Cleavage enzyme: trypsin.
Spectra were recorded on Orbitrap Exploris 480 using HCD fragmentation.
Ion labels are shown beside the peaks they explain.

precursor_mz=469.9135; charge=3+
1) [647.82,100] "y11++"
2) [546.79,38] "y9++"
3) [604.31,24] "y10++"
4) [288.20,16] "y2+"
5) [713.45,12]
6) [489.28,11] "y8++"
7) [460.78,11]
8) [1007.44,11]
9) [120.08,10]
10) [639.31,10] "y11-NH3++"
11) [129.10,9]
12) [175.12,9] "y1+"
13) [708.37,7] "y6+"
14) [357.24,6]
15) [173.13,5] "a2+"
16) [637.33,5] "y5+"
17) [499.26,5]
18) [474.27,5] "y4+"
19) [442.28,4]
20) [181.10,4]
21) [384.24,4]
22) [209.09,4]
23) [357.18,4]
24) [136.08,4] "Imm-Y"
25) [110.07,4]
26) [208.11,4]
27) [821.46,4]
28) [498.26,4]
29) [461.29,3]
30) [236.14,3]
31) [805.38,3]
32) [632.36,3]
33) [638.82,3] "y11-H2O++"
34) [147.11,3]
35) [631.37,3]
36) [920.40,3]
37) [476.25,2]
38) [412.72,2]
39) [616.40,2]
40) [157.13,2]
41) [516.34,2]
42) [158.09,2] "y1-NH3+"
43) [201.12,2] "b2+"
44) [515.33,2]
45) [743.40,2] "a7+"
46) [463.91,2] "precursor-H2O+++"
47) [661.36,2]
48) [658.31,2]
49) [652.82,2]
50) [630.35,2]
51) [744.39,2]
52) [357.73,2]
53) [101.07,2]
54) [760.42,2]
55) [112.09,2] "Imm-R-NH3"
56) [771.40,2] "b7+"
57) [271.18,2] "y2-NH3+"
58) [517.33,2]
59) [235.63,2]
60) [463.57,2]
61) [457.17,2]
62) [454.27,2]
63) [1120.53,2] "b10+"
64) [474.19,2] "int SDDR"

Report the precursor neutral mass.
The neutral mass is 1406.719 Da, from (m/z − 1.00728) × 3.

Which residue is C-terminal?
R, that is, arginine.

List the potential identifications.
ISDDRIAYGEIR - near certain, 99%

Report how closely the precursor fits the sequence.
The m/z should be 469.9124 in theory, so the error is +2.3 ppm.

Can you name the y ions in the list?
y1, y2, y4, y5, y6, y8, y9, y10 and y11.